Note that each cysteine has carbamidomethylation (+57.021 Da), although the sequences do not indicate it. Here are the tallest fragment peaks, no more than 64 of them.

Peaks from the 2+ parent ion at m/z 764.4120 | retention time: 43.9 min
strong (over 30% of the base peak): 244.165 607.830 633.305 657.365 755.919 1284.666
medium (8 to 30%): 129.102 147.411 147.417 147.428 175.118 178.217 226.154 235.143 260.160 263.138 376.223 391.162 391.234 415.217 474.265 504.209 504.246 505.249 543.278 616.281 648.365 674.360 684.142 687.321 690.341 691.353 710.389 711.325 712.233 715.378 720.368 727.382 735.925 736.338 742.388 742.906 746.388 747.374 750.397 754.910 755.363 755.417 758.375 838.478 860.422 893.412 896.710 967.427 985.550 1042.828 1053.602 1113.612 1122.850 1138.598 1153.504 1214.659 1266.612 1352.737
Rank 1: VDVTQFKATFFPK (confident, 99%)
PTMs: none
Chemical formula: C74H110N16O19
Calculated monoisotopic mass: 1526.8133 Da
Mass error: -2.5 ppm
Neutral mass: 1526.809 Da
Order not shown by the fragments: V1-D2, A8-F10
Interpreted peaks:
y(1)-18	129.10
y(2)-18	226.15
y(2)	244.17
y(3)	391.23
b(4)	415.22
b(5)	543.28
y(10)^2	607.83
y(11)-18^2	648.37
y(11)^2	657.37
b(6)	690.34
b(12)^2	691.35
y(6)	710.39
precursor-18^2	755.42
precursor-18^2 isotope	755.92
y(7)	838.48
y(8)	985.55
y(9)	1113.61
y(10)	1214.66
b(11)	1284.67

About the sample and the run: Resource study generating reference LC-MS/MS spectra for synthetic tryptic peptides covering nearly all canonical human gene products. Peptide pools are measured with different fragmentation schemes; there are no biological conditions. The sample: run type: standard. Precursor fragmentation: HCD. The peptides are synthetic standards.